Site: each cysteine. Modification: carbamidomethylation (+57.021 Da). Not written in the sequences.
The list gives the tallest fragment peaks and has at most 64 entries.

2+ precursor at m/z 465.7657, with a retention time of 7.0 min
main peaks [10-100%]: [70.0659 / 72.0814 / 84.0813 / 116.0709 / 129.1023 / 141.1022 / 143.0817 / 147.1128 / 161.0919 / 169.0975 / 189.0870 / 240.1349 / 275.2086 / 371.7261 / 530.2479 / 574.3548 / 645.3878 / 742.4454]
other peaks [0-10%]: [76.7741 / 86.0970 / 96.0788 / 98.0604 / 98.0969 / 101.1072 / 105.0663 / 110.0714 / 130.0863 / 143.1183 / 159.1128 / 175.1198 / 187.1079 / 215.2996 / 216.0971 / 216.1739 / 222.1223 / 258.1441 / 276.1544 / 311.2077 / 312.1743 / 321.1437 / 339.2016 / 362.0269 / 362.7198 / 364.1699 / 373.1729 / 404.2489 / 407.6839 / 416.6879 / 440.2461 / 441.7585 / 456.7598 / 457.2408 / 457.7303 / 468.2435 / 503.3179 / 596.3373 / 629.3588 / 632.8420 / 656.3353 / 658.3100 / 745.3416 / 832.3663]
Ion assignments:
* 147.1128 = y1
* 275.2086 = y2
* 404.2489 = y3
* 503.3179 = y4
* 574.3548 = y5
* 645.3878 = y6
* 742.4454 = y7
* 371.7261 = y7^2
* 189.0870 = b2
* 129.1023 = y1-H2O
* 130.0863 = y1-NH3
* 362.7198 = y7-H2O^2
* 161.0919 = a2
* 258.1441 = a3
* 456.7598 = precursor-H2O^2
* 141.1022 = PA-CO internal
* 143.0817 = AA internal
* 169.0975 = PA internal
* 240.1349 = PAA internal
* 339.2016 = PAAV internal
* 468.2435 = PAAVE internal
* 596.3373 = PAAVEK internal
* 70.0659 = imm P
* 72.0814 = imm V
* 84.0813 = imm K-NH3
* 101.1072 = imm K
Top candidate: STPAAVEKK (confidence 0.99)
Modifications: none
Formula: C40H71N11O14
Theoretical neutral mass: 929.5182 Da
Error: -1.4 ppm
Share of listed intensity explained: 75%
Backbone bonds with an ion: 7 of 8
From protein: Large ribosomal subunit protein uL4 C-terminal domain-containing protein (100114585, A0A7M7G9F4)
Position in protein: 367-375
Measured neutral mass: 929.517 Da

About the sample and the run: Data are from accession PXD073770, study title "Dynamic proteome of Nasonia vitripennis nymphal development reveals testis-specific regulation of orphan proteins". The sample was sourced from Nasonia vitripennis. Protein digestion was performed with trypsin. The instrument in this experiment was Q Exactive HF.